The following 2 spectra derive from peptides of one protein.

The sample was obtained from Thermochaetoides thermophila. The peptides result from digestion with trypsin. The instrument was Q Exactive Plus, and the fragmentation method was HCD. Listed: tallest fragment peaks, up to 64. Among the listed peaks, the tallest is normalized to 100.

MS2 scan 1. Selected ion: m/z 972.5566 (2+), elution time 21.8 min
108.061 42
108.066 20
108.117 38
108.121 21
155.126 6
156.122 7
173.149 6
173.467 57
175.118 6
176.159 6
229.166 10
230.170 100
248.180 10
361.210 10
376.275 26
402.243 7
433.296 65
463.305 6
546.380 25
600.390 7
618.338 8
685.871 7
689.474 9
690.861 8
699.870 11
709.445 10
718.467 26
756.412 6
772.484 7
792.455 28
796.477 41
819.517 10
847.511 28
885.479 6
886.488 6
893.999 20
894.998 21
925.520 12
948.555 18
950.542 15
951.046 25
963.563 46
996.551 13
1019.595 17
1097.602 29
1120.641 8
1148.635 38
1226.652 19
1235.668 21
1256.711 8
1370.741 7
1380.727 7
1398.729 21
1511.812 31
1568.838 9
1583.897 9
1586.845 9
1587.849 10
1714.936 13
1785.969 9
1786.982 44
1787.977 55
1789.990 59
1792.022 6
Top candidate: (+229.16)-MK(+229.16)ETAESYLGK(+229.16)
Est. probability: 0.99
Could also be: -
Fragment annotation: intact tag 230.170; y2 433.296; y5 796.477; b6 1148.635; b9 1511.812; y8 1097.602; b3 847.511; y10^2 792.455; y1 376.275; b2 718.467; y3 546.380; b8 1398.729; b7 1235.668; y9 1226.652; b4 948.555; b5 1019.595; y7 996.551; y6 925.520; b8^2 699.870; y4 709.445; b1 361.210; a3 819.517; y10 1583.897; b10 1568.838; b8-18^2 690.861; a6 1120.641; b7^2 618.338; b8-18 1380.727; a8 1370.741; b9^2 756.412

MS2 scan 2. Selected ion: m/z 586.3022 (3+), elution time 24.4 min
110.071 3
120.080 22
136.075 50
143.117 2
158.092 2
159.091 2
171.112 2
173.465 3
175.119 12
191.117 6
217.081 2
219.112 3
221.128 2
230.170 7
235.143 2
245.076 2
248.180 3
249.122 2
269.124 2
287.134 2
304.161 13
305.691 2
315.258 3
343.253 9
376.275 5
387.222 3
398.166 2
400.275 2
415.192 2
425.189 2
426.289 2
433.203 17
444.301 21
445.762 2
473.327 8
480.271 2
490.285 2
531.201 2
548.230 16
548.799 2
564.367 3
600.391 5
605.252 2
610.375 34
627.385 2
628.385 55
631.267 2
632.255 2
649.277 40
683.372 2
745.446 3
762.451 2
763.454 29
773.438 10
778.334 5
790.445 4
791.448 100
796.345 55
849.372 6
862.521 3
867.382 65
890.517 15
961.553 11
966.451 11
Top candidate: (+229.16)-ITPSYVAFTDEER
Est. probability: 0.99
Could also be: -
Fragment annotation: b5 791.448; y7 867.382; y6 796.345; b4 628.385; imm(Y) 136.075; y5 649.277; b4-18 610.375; a5 763.454; imm(F) 120.080; b2 444.301; y3 433.203; y4 548.230; b6 890.517; y2 304.161; y1 175.119; b7 961.553; y8 966.451; b5-18 773.438; b1 343.253; intact tag 230.170; y7-18 849.372; internal AF-28 191.117; a4 600.391; y6-18 778.334; a6 862.521; a1 315.258; internal AF 219.112; y1-17 158.092; internal VA-28 143.117; y2-17 287.134; y5-18 631.267; internal FT 249.122; internal VA 171.112; internal DE 245.076; y3-18 415.192; y4-17 531.201; y7-18^2 425.189; internal FT-28 221.128; b2-18 426.289; y5-17 632.255; internal TD 217.081

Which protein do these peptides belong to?
Endoplasmic reticulum chaperone BiP (CTHT_0044200, G0S916, Chaetomium thermophilum).

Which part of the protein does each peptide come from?
ITPSYVAFTDEER (73-85), MKETAESYLGK (163-173).

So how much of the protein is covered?
Coverage 4% (24/664 residues).